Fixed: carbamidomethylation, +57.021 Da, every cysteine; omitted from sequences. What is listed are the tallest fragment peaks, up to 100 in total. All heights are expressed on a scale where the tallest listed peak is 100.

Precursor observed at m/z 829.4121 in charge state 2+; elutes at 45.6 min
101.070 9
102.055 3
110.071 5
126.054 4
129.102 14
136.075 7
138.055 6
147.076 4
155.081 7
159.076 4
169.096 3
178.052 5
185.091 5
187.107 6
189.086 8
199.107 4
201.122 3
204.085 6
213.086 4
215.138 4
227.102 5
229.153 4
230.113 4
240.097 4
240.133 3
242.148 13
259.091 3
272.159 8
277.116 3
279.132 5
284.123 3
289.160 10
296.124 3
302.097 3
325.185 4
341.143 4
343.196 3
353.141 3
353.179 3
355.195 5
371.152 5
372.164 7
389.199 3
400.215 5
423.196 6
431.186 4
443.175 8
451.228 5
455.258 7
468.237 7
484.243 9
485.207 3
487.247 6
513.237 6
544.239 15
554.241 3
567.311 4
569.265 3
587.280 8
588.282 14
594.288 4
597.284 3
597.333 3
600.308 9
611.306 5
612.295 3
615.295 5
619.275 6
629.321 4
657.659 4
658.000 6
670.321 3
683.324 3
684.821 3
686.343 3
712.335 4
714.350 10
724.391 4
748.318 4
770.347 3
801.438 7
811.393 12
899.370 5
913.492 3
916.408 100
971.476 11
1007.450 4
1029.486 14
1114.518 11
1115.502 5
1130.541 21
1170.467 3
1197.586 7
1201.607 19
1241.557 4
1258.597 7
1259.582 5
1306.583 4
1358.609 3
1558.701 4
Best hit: SALQQTLPAENTDNR
Confidence in the match: 0.99
Mods: none; Monoisotopic mass: 1656.8067 Da; Mass error: +1.8 ppm; Intensity explained: 33%; Cleavages seen: 9 of 14; Protein match: Eukaryotic translation initiation factor 4 gamma 1 (Eif4g1, Q6NZJ6); Measured neutral mass: 1656.810 Da; Order not shown by the fragments: S1-A2, P8-A9, N11-D13, N14-R15
Peaks accounted for: 289.160 is y_2, 619.275 is y_5, 748.318 is y_6, 916.408 is y_8, 1029.486 is y_9, 1130.541 is y_10, 1258.597 is y_11, 159.076 is b_2, 272.159 is b_3, 400.215 is b_4, 629.321 is b_6, 1241.557 is y_11-NH3, 684.821 is y_12-H2O 2+, 611.306 is b_6-H2O, 612.295 is b_6-NH3, 724.391 is b_7-H2O, 325.185 is int QTL-H2O, 343.196 is int QTL, 101.070 is imm. Q, 102.055 is imm. E

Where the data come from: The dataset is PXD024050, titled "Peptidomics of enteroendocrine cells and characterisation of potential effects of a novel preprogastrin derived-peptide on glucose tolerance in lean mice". The sample comes from Mus musculus. No protease step here; the peptides were measured undigested. Measurements were performed with Q Exactive as the instrument.